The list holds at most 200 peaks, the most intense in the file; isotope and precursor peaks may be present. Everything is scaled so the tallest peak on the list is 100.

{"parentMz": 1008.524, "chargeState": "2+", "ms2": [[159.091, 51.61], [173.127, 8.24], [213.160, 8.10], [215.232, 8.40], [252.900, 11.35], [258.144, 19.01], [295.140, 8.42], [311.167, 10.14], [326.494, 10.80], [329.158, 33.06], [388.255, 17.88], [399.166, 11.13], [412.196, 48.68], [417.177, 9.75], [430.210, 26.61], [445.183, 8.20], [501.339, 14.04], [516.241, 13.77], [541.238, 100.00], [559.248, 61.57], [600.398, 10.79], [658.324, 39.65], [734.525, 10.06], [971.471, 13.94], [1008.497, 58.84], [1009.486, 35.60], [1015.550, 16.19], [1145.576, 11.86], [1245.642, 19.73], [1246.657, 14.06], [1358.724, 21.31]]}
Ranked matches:
1) (carb)-VWTEVLTEDWNVLLQK, 0.90
Taxon: Nematostella vectensis | Stretches of unproven order: V1-W2, T7-E8, D9-N11, L14-K16
Fragment ions:
| m/z | ion |
|---|---|
| 159.091 | W immonium |
| 213.160 | int(VL) |
| 258.144 | y2-NH3 |
| 329.158 | b2 |
| 388.255 | y3 |
| 399.166 | int(WTE-H2O) |
| 412.196 | b3-H2O |
| 417.177 | int(WTE) |
| 430.210 | b3 |
| 501.339 | y4 |
| 516.241 | int(WTEV) |
| 541.238 | b4-H2O |
| 559.248 | b4 |
| 600.398 | y5 |
| 658.324 | b5 |
| 1015.550 | y8 |
| 1245.642 | y10 |
| 1358.724 | y11 |

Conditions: Organism of origin: Nematostella vectensis. The peptides come from proteins digested with trypsin. Measured on Q Exactive. Charge deconvolution was applied to those fragments whose charge was readable.